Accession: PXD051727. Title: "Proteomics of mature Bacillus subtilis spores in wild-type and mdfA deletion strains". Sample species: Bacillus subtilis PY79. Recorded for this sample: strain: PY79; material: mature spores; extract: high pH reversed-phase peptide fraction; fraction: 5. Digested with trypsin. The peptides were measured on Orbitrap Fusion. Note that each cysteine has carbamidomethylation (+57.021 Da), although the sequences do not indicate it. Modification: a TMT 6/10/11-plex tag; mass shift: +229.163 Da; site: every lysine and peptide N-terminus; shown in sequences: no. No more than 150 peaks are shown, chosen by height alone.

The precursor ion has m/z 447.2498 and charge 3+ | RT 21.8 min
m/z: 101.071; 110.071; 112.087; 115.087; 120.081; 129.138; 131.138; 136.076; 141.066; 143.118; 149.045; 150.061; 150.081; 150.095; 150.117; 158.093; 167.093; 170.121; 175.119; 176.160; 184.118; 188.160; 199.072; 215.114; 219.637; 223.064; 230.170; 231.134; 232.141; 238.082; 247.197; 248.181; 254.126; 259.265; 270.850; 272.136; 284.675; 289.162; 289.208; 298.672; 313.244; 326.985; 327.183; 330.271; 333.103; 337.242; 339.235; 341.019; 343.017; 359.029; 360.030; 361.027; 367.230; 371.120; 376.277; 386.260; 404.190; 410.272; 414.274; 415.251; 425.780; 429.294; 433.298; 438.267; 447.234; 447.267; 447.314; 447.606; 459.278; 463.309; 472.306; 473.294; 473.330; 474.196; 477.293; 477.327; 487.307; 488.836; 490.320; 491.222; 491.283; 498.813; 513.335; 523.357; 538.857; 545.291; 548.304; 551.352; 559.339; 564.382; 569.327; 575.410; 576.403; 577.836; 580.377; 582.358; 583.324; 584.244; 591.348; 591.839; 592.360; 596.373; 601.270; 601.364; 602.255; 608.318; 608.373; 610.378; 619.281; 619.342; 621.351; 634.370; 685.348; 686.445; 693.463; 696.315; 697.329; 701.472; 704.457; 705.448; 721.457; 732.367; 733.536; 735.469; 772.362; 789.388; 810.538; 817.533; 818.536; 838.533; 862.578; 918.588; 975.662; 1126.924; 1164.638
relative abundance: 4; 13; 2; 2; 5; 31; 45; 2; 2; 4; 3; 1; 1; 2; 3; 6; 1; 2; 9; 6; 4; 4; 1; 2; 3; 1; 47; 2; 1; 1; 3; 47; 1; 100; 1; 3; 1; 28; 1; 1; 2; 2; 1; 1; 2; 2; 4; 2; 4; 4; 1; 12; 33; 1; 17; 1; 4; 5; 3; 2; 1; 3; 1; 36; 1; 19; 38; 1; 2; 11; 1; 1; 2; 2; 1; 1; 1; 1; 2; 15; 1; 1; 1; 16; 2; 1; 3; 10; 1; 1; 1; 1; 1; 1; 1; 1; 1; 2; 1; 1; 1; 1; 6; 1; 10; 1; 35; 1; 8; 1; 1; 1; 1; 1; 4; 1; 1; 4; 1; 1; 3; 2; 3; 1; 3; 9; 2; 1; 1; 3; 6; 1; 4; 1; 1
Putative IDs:
  HAIGLQSDGGR - 99%
Modifications: only the fixed ones; Molecular formula: C53[13C]4H95N18[15N]O18; Monoisotopic mass: 1338.7207 Da; Error: +5.1 ppm; Bonds covered: 10 of 10; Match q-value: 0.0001; Protein's organism: Bacillus subtilis; Neutral mass: 1338.728 Da
Peak assignments:
230.170: intact tag
131.138: reporter
438.267: b(2)+
608.373: b(4)+
367.230: b(1)+
129.138: reporter
289.162: y(3)+
523.357: a(3)+
491.222: y(5)+
110.071: Imm-H
602.255: y(6)-NH3+
551.352: b(3)+
175.119: y(1)+
789.388: y(8)+
619.281: y(6)+
601.270: y(6)-H2O+
158.093: y(1)-NH3+
410.272: a(2)+
339.235: a(1)+
404.190: y(4)+
101.071: Imm-Q
184.118: b(1)++
693.463: a(5)+
772.362: y(8)-NH3+
272.136: y(3)-NH3+
219.637: b(2)++
721.457: b(5)+
215.114: y(2)-NH3+
732.367: y(7)+
474.196: y(5)-NH3+
112.087: Imm-R-NH3
232.141: y(2)+
580.377: a(4)+